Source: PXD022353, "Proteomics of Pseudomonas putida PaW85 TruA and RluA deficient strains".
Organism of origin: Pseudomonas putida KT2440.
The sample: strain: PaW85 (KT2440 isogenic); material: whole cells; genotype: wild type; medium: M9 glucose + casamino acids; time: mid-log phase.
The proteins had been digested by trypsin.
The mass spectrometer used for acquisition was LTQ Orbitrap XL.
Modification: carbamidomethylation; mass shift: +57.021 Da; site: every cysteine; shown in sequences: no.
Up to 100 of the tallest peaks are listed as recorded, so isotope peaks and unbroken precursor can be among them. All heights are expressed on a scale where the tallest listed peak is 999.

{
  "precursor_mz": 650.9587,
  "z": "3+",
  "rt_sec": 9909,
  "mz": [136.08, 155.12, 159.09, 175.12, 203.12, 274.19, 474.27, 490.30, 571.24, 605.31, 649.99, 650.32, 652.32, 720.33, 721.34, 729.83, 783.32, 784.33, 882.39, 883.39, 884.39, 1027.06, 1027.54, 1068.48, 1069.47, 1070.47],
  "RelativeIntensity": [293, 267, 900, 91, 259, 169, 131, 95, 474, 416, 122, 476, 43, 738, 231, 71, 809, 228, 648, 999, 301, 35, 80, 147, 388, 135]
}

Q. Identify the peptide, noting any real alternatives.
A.
1. SRPDDPDVWYDMAEVR (high, 99%)

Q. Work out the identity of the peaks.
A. Y immonium = 136.08 | W immonium = 159.09 | y1 = 175.12 | y2 = 274.19 | y4 = 474.27 | b5 = 571.24 | y5 = 605.31 | y6 = 720.33 | y6 isotope = 721.34 | b7 = 783.32 | b7 isotope = 784.33 | b8 = 882.39 | y7 = 883.39 | y7 isotope = 884.39 | b9 = 1068.48 | y8 = 1069.47 | y8 isotope = 1070.47

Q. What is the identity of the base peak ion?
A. The ion y7 accounts for m/z 883.39: the last 7 residues (YDMAEVR), charge 1+.

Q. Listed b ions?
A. b5, b7, b8 and b9.